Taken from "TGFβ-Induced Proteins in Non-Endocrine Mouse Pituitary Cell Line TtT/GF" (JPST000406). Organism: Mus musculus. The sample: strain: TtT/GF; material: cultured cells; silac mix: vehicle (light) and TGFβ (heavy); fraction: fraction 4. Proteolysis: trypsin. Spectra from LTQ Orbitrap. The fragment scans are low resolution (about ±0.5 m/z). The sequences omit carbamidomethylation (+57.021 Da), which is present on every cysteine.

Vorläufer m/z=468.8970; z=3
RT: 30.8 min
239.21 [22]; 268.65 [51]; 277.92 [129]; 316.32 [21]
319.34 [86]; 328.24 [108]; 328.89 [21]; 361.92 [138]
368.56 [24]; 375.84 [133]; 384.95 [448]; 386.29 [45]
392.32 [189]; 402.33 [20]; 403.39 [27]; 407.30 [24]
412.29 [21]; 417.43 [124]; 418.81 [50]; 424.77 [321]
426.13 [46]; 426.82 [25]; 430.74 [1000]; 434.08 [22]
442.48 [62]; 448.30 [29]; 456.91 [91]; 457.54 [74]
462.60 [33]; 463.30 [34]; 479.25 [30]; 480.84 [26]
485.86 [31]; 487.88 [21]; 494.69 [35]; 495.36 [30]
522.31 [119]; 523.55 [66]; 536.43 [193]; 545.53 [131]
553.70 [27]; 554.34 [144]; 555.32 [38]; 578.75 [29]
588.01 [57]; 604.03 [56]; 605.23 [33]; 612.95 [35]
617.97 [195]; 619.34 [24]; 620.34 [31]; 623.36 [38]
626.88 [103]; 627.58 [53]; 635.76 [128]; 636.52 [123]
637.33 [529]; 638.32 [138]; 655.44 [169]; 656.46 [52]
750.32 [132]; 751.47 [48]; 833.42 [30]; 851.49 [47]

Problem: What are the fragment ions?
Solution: 316.32: y2 +YK[Label:13C(6)] | 554.34: y4 +HT | 277.92: y4^2 | 655.44: y5 +T | 328.24: y5^2 | 384.95: y6^2 +I | 442.48: y7^2 +D | 588.01: y9^2 +R[Label:13C(6)]E | 392.32: y9^3 | 430.74: y10^3 +D | 522.31: b4 | 637.33: b5 +D | 750.32: b6 +I | 851.49: b7 +T | 545.53: b9^2 +HT | 626.88: b10^2 +Y | 619.34: b5-H2O | 833.42: b7-H2O | 617.97: b10-H2O^2 | 319.34: b5^2 or y5-H2O^2 | 375.84: b6^2 or y6-H2O^2 | 417.43: y3 or b7-H2O^2 | 536.43: b9-H2O^2 or y4-H2O | 555.32: y4 isotope | 638.32: b5 isotope | 656.46: y5 isotope

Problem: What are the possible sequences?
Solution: DDR[Label:13C(6)]EDITHTYK[Label:13C(6)], very strong

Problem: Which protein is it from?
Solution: Protein-glutamine gamma-glutamyltransferase 2 (Tgm2, P21981), residues 434 to 444.